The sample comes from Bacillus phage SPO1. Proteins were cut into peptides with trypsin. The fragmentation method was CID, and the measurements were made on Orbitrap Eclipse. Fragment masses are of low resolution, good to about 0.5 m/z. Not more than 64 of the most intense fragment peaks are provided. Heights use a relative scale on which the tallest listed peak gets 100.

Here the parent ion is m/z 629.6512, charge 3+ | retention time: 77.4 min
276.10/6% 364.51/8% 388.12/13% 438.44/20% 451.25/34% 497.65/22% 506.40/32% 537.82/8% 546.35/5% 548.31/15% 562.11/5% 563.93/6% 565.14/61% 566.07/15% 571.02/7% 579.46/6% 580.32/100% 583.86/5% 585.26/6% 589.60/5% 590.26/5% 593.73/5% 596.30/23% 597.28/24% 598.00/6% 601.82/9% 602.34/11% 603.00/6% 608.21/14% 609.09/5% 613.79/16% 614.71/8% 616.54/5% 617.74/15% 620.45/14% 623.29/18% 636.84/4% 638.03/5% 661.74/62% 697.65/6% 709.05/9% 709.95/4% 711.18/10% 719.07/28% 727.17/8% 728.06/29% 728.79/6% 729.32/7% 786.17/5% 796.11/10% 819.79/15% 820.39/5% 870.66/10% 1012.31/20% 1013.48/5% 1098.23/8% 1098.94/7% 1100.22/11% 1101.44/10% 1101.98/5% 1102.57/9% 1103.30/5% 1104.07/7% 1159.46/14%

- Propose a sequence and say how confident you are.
  * (+304.21)-M(+15.99)DAASSEFYNK(+304.21) (99%)

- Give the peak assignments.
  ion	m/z
y(3) 2+	364.51
y(4) 2+	438.44
y(1)	451.25
b(7)-H2O 2+	497.65
b(7) 2+	506.40
y(6) 2+	546.35
y(2)-NH3	548.31
y(2)	565.14
y(2) M+1	566.07
b(8) 2+	580.32
y(7) 2+	589.60
b(3)	638.03
b(9) 2+	661.74
y(3)-NH3	711.18
b(10) 2+	719.07
y(3)	728.06
b(5)	796.11
b(7)	1012.31
b(7) M+1	1013.48
b(8)	1159.46

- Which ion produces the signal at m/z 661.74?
  m/z 661.74, ion b(9) 2+, the first 9 residues (MDAASSEFY), charge 2+.

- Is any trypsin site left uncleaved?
  Zero.

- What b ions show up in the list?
  b3, b5, b7, b8, b9 and b10.